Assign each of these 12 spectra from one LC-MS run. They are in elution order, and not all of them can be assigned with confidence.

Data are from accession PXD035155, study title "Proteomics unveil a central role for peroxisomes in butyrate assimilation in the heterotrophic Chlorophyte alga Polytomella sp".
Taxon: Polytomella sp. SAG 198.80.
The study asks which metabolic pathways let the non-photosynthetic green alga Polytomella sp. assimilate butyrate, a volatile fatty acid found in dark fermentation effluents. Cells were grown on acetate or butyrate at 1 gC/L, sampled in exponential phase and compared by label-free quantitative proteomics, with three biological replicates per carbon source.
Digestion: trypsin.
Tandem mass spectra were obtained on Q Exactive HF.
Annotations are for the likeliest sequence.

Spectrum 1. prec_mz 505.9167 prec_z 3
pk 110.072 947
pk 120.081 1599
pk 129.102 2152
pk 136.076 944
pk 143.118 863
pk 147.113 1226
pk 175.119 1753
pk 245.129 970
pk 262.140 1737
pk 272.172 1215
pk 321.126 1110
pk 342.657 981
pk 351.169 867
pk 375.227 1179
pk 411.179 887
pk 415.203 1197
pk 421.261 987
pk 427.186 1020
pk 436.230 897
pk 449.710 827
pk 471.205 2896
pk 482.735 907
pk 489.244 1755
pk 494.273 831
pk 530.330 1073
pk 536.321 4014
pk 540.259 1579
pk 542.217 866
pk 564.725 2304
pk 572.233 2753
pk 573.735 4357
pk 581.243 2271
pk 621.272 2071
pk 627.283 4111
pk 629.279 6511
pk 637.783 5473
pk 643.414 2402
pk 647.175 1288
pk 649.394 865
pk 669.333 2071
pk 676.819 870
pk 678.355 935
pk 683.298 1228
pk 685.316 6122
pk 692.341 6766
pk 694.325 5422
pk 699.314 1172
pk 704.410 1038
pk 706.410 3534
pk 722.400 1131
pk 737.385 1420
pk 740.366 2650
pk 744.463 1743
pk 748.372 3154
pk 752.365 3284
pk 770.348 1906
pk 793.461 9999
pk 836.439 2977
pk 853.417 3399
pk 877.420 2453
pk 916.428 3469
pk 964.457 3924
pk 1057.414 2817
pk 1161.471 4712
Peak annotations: none
First choice: not identified
Neutral mass: 1514.728 Da

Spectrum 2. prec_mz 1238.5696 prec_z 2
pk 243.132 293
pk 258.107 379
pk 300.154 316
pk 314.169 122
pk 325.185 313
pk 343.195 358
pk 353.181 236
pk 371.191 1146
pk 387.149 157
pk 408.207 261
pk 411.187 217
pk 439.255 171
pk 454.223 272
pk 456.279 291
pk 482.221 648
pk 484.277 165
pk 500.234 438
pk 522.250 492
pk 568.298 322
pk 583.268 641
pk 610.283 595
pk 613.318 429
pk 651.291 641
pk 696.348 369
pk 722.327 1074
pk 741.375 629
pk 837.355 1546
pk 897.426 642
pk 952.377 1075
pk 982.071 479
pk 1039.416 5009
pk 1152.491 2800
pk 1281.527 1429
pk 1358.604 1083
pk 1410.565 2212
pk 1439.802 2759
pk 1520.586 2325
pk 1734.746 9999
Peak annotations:
* 408.207 = y4
* 522.250 = y5
* 651.291 = y6
* 722.327 = y7
* 837.355 = y8
* 952.377 = y9
* 1039.416 = y10
* 1152.491 = y11
* 1281.527 = y12
* 1410.565 = y13
* 1734.746 = y16
* 243.132 = b2
* 300.154 = b3
* 371.191 = b4
* 484.277 = b5
* 613.318 = b6
* 741.375 = b7
* 353.181 = b4-H2O
* 343.195 = a4
* 456.279 = a5
* 258.107 = internal EQ
* 314.169 = internal ALE
* 325.185 = internal QPV
* 387.149 = internal QEE
* 454.223 = internal EQPV
* 500.234 = internal QEEI
* 583.268 = internal PVQEE
* 696.348 = internal PVQEEI
First choice: LEGALEQPVQEEISDDAENSSSK at M+1
P(correct): 0.99
Calculated monoisotopic mass: 2474.1296 Da; Matched intensity: 78%; Neutral mass: 2475.125 Da (M+1 peak)

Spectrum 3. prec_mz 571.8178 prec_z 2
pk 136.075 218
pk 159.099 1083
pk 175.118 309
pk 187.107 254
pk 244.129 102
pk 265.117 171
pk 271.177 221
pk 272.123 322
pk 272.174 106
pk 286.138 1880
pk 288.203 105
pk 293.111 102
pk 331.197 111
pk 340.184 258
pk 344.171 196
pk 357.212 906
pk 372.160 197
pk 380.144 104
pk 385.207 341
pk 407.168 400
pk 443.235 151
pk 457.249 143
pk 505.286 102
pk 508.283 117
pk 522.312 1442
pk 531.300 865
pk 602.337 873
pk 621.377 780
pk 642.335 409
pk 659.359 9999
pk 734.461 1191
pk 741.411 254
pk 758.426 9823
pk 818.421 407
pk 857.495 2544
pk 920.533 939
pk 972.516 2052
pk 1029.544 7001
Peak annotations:
* 175.118 = y1
* 288.203 = y2
* 531.300 = y4
* 602.337 = y5
* 659.359 = y6
* 758.426 = y7
* 857.495 = y8
* 972.516 = y9
* 1029.544 = y10
* 286.138 = b3
* 385.207 = b4
* 271.177 = y2-NH3
* 457.249 = y3-NH3
* 642.335 = y6-NH3
* 357.212 = a4
* 272.123 = internal GDV
First choice: IGDVVGAGWIR
P(correct): 0.75
Neutral mass: 1141.621 Da

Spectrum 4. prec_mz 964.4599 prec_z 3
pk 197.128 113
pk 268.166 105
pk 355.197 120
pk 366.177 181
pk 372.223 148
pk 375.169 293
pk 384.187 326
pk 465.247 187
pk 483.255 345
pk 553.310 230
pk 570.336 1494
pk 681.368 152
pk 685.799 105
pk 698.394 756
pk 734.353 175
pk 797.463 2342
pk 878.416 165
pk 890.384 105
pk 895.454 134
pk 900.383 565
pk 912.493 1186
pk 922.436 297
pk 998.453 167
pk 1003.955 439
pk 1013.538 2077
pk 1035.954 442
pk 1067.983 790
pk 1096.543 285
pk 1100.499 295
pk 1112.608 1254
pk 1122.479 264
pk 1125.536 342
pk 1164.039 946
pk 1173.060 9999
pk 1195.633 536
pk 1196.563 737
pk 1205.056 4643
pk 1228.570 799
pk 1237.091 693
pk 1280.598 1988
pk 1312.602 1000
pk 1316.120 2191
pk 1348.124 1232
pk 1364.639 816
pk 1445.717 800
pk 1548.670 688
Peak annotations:
* 570.336 = y5
* 698.394 = y6
* 797.463 = y7
* 912.493 = y8
* 1013.538 = y9
* 1112.608 = y10
* 1035.954 = y17++
* 1205.056 = y20++
* 1312.602 = y22++
* 1348.124 = y23++
* 197.128 = b2
* 268.166 = b3
* 355.197 = b4
* 483.255 = b5
* 553.310 = y5-NH3
* 681.368 = y6-NH3
* 1173.060 = y20-CH4SO++
* 1316.120 = y23-CH4SO++
* 465.247 = b5-H2O
* 384.187 = internal PASQ
First choice: VPASQPIQYNFDSYM(+15.99)VTDVQPGQLR with a sodium ion in place of a proton (+21.982 Da); the site is not settled
P(correct): 0.40
Neutral mass: 2890.358 Da

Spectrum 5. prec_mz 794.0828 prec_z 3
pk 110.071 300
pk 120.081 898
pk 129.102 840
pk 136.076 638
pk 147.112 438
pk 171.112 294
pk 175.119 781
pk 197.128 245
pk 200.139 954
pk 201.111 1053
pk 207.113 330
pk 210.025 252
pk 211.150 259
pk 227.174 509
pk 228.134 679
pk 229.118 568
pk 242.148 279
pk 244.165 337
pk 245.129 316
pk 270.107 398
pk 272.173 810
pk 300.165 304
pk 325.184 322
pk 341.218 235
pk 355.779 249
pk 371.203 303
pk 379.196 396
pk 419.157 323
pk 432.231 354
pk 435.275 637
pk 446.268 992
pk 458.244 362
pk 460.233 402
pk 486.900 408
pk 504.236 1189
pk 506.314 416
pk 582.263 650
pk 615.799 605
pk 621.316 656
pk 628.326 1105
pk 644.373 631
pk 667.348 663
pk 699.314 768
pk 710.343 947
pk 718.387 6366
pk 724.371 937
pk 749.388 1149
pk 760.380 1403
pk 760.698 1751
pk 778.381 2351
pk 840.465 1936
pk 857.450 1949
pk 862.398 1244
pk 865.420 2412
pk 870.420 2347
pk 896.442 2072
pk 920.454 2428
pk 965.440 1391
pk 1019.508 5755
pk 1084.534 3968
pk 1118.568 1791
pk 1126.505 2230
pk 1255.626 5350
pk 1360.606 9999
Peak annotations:
* 175.119 = y1
* 506.314 = y4
* 718.387 = y6
* 920.454 = y8
* 1019.508 = y9
* 1118.568 = y10
* 1255.626 = y11
* 628.326 = y11++
* 229.118 = b2
* 110.071 = immonium H
* 120.081 = immonium F
First choice: LDIPTVAEGQVHVVSDPDFIAR at M+2
P(correct): 0.85
Calculated monoisotopic mass: 2377.2278 Da; Matched intensity: 31%; Neutral mass: 2379.227 Da (M+2 peak)

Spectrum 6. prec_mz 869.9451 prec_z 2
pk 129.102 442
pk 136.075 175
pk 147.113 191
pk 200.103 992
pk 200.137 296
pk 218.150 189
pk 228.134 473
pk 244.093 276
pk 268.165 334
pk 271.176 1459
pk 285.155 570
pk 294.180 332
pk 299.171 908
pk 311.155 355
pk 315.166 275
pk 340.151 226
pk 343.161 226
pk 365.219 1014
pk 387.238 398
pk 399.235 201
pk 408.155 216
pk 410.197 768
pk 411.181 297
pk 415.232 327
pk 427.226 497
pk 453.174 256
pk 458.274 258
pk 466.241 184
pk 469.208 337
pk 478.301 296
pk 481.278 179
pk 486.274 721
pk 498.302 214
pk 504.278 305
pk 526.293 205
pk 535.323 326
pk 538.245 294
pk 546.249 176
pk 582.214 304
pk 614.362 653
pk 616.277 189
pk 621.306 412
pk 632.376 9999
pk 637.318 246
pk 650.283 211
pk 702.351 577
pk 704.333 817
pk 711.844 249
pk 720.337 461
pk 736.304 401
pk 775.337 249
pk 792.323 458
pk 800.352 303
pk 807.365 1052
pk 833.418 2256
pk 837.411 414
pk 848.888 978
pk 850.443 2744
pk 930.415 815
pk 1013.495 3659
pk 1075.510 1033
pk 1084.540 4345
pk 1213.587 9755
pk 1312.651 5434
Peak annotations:
* 147.113 = y1
* 218.150 = y2
* 365.219 = y3
* 478.301 = y4
* 535.323 = y5
* 632.376 = y6
* 850.443 = y7
* 1084.540 = y9
* 1213.587 = y10
* 1312.651 = y11
* 200.103 = b3
* 299.171 = b4
* 427.226 = b5
* 526.293 = b6
* 129.102 = y1-H2O
* 200.137 = y2-H2O
* 833.418 = y7-NH3
* 271.176 = a4
* 399.235 = a5
* 498.302 = a6
* 228.134 = internal VQ
* 268.165 = internal PGL
* 285.155 = internal GVQ
* 415.232 = internal PGLF
* 453.174 = internal AYW(+31.99)
* 486.274 = internal PGLFA
* 582.214 = internal EAYW(+31.99)
* 136.075 = immonium Y
First choice: AAGVQVEAYW(+31.99)PGLFAK
P(correct): 0.90
Calculated monoisotopic mass: 1737.8726 Da; Matched intensity: 71%; Neutral mass: 1737.876 Da

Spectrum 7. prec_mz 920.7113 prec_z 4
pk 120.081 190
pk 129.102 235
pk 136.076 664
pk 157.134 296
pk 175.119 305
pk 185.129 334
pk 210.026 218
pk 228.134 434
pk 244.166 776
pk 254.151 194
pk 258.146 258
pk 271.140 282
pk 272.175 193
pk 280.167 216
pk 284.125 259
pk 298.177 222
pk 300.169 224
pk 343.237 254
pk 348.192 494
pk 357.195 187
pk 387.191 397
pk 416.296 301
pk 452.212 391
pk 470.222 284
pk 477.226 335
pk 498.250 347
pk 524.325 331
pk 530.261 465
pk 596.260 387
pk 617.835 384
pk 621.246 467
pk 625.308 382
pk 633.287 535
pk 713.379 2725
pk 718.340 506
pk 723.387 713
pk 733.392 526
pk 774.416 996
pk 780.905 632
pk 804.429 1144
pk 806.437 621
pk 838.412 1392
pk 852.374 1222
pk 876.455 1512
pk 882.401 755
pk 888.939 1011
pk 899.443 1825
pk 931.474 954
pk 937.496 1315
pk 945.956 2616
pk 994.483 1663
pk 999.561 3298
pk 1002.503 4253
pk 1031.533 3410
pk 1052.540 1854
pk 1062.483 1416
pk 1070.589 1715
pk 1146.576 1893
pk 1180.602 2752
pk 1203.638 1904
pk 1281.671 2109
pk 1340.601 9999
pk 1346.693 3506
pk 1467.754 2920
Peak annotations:
* 175.119 = y1
* 416.296 = y3
* 1146.576 = y9
* 1346.693 = y11
* 723.387 = y12++
* 780.905 = y13++
* 838.412 = y14++
* 888.939 = y15++
* 945.956 = y16++
* 1002.503 = y17++
* 228.134 = b2
* 1062.483 = b11-NH3
* 280.167 = internal PLS-H2O
* 298.177 = internal PLS
* 498.250 = internal PLSAE
* 120.081 = immonium F
* 136.076 = immonium Y
First choice: LNPSSTYSSAAPLSAEVINTDDVSLDTFTEHLKR at M+1
P(correct): 0.90
Calculated monoisotopic mass: 3677.8061 Da; Matched intensity: 27%; Neutral mass: 3678.816 Da (M+1 peak)

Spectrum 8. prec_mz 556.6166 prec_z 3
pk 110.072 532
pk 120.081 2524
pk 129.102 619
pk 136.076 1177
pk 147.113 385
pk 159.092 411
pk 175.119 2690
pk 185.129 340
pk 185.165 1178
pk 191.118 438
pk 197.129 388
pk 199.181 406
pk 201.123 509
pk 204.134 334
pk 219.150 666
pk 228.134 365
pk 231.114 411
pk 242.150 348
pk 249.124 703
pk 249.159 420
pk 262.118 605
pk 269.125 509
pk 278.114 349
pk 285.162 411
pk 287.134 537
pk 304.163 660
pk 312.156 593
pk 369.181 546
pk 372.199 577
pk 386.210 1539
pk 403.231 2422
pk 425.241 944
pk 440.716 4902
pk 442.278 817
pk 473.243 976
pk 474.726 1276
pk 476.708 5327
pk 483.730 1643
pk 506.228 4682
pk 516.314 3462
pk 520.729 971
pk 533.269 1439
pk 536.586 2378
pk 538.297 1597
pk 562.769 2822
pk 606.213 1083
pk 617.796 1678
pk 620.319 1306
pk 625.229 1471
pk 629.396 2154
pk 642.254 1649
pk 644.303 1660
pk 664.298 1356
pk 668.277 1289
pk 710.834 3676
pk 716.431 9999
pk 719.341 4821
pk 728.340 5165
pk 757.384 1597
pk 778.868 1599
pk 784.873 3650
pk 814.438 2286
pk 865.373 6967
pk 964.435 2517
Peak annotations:
* 175.119 = y1
* 304.163 = y2
* 403.231 = y3
* 516.314 = y4
* 629.396 = y5
* 716.431 = y6
* 483.730 = y8++
* 533.269 = y9++
* 728.340 = y12++
* 784.873 = y13++
* 287.134 = y2-NH3
* 386.210 = y3-NH3
* 474.726 = y8-H2O++
* 719.341 = y12-H2O++
* 185.165 = a2
* 197.129 = internal VP
* 201.123 = internal SL
* 228.134 = internal LN
* 262.118 = internal NF
* 473.243 = internal FEVP
* 120.081 = immonium F
First choice: VLNFEVPDSLLVER plus a calcium ion in place of two protons (+37.947 Da), site not determined
P(correct): 0.90
Neutral mass: 1666.828 Da

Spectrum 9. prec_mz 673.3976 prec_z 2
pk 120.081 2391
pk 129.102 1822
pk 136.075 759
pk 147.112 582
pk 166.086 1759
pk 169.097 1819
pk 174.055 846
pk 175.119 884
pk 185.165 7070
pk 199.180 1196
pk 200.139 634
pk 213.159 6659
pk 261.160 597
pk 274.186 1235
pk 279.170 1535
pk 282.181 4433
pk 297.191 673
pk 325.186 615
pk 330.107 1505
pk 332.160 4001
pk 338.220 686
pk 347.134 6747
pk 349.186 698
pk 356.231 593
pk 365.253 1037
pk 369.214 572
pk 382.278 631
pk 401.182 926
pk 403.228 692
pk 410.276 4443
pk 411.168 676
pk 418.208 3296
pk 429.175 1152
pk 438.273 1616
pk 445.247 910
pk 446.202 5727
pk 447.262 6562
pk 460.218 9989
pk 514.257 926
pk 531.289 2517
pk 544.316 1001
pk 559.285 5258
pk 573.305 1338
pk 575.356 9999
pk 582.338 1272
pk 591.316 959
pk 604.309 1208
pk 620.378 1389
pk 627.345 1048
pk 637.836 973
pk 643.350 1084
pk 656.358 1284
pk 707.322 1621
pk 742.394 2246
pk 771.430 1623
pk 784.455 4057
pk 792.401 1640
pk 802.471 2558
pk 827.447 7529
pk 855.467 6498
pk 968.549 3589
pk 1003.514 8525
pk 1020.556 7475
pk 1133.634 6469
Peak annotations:
* 166.086 = y1
* 279.170 = y2
* 447.262 = y4
* 575.356 = y5
* 802.471 = y7
* 1020.556 = y8
* 1133.634 = y9
* 213.159 = b2
* 544.316 = b4
* 771.430 = b6
* 261.160 = y2-H2O
* 1003.514 = y8-NH3
* 582.338 = b10-NH3++
* 185.165 = a2
* 282.181 = internal PAL
* 297.191 = internal KPA
* 356.231 = internal QVK
* 410.276 = internal KPAL
* 445.247 = internal LIW(+31.99)
* 446.202 = internal W(+31.99)QV
* 460.218 = internal IW(+31.99)Q
* 559.285 = internal IW(+31.99)QV
* 573.305 = internal LIW(+31.99)Q
* 120.081 = immonium F
First choice: VLIW(+31.99)QVKPALF
P(correct): 0.90
Calculated monoisotopic mass: 1344.7806 Da; Matched intensity: 57%; Neutral mass: 1344.781 Da

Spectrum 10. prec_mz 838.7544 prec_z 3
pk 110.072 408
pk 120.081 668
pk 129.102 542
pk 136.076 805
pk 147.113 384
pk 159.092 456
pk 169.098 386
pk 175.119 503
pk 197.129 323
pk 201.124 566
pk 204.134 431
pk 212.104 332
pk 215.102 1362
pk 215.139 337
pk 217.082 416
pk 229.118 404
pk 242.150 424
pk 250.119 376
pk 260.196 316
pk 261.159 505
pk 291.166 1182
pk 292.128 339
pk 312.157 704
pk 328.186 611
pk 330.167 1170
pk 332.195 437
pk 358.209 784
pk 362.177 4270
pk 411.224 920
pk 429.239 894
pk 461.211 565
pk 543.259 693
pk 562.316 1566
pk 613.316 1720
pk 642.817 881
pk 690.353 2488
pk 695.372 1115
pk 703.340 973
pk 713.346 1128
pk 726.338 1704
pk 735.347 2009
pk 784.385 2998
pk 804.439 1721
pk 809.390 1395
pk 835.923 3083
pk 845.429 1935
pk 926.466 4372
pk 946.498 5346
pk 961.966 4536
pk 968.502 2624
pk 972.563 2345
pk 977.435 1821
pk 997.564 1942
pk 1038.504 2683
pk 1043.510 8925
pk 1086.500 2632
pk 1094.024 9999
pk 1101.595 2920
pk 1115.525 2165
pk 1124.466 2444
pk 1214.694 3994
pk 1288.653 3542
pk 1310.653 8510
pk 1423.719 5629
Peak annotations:
* 147.113 = y1
* 204.134 = y2
* 291.166 = y3
* 562.316 = y6
* 713.346 = y7
* 968.502 = y10
* 1310.653 = y14
* 1423.719 = y15
* 926.466 = y18++
* 961.966 = y19++
* 1043.510 = y20++
* 1094.024 = y21++
* 215.102 = b2
* 328.186 = b3
* 429.239 = b4
* 809.390 = b15++
* 129.102 = y1-H2O
* 411.224 = b4-H2O
* 835.923 = b16-H2O++
* 197.129 = internal LT-H2O
* 201.124 = internal SL
* 215.139 = internal LT
* 229.118 = internal DL
* 242.150 = internal LGA
* 292.128 = internal YQ
* 312.157 = internal DLT-H2O
* 330.167 = internal DLT
* 110.072 = immonium H
* 136.076 = immonium Y
First choice: VDLTYAYQHLGADVAALESLASGK with a sodium ion in place of a proton (+21.982 Da); the site is not settled
P(correct): 0.90
Neutral mass: 2513.241 Da

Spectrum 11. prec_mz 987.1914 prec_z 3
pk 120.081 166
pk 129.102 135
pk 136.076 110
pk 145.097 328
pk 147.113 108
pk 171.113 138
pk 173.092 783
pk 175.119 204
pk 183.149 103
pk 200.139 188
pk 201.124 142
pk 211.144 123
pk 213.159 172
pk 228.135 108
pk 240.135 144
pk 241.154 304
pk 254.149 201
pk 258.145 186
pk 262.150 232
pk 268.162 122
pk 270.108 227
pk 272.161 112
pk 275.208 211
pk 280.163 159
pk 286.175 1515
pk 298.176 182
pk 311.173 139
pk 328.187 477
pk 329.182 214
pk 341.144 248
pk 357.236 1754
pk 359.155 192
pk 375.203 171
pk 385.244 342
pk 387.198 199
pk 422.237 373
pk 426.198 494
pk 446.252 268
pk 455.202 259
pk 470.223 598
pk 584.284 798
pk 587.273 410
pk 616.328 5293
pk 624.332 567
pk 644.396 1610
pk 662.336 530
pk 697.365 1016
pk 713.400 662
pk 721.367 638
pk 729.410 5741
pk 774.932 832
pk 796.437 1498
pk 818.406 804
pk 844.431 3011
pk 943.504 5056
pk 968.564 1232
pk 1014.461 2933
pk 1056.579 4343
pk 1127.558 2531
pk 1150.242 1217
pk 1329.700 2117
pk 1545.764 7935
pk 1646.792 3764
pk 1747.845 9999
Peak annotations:
* 147.113 = y1
* 275.208 = y2
* 616.328 = y5
* 729.410 = y6
* 844.431 = y7
* 943.504 = y8
* 1056.579 = y9
* 1329.700 = y11
* 1545.764 = y13
* 1646.792 = y14
* 1747.845 = y15
* 173.092 = b2
* 286.175 = b3
* 385.244 = b4
* 129.102 = y1-H2O
* 721.367 = y12-NH3++
* 268.162 = b3-H2O
* 624.332 = b7-H2O
* 145.097 = a2
* 171.113 = internal VA
* 183.149 = internal LP-CO
* 201.124 = internal SL
* 211.144 = internal LP
* 213.159 = internal LV
* 240.135 = internal ASV-H2O
* 254.149 = internal ASL-H2O
* 258.145 = internal ASV
* 272.161 = internal ASL
* 328.187 = internal LVD
* 329.182 = internal AASV
* 470.223 = internal PEDK
First choice: TALVDAASVASLITTSEC(+71.04)VIVDLPEDKK
P(correct): 0.40
Neutral mass: 2958.552 Da

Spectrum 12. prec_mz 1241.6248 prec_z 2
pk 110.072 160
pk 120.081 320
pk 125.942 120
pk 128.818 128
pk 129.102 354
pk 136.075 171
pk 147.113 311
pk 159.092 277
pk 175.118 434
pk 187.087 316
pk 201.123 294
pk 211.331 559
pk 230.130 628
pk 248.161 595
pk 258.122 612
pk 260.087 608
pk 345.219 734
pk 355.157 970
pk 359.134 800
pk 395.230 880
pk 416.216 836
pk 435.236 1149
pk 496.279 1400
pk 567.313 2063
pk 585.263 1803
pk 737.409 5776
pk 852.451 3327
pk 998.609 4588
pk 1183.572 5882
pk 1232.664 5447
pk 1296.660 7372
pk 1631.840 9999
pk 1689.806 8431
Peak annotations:
* 147.113 = y1
* 248.161 = y2
* 395.230 = y3
* 496.279 = y4
* 567.313 = y5
* 737.409 = y7
* 852.451 = y8
* 258.122 = b2
* 129.102 = y1-H2O
* 230.130 = a2
* 260.087 = internal GDS
* 359.134 = internal WGD
* 120.081 = immonium F
* 159.092 = immonium W
First choice: AWGDSLGVGENVLM(+15.99)LADGLATFTK at M+1
P(correct): 0.85
Calculated monoisotopic mass: 2480.2257 Da; Matched intensity: 27%; Neutral mass: 2481.235 Da (M+1 peak)